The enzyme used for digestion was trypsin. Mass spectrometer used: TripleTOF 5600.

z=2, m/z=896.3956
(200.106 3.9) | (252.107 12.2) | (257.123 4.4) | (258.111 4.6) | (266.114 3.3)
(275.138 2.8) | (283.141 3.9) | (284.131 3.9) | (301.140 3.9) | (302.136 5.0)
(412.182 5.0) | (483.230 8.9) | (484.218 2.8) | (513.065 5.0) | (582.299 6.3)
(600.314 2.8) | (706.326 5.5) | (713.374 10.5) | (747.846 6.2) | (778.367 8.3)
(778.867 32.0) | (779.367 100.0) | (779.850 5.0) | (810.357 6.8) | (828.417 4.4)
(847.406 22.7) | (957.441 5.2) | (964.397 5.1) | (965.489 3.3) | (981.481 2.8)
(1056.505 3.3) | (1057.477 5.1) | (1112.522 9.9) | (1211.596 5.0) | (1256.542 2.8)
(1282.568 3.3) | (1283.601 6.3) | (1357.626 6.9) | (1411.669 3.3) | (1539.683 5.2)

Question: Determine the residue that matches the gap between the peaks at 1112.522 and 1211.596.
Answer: A gap of 99.074 fits valine (V), residue mass 99.068.

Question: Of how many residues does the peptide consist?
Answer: It has 15 residues.

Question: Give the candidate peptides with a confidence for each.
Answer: AQT[Phospho]EAVFHDGPQQQR
Assignment confidence: 0.99
Not ruled out: none

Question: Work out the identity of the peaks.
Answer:
mz,ion
200.106,b(2)+
283.141,b(3)-H3PO4+
412.182,b(4)-H3PO4+
483.230,y(8)++
582.299,b(6)-H3PO4+
706.326,y(12)++
713.374,y(6)+
747.846,y(13)-H3PO4++
847.406,parent-H3PO4++
964.397,b(8)+
1112.522,y(9)+
1211.596,y(10)+
1411.669,y(12)+

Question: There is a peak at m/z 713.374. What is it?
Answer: For m/z 713.374, the assignment is y(6)+: the last 6 residues (GPQQQR), charge 1+.

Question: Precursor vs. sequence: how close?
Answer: The computed m/z is 896.3941; the error is therefore +1.6 ppm.

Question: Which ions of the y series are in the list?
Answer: y6, y8, y9, y10 and y12.

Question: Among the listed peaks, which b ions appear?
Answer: b2 and b8.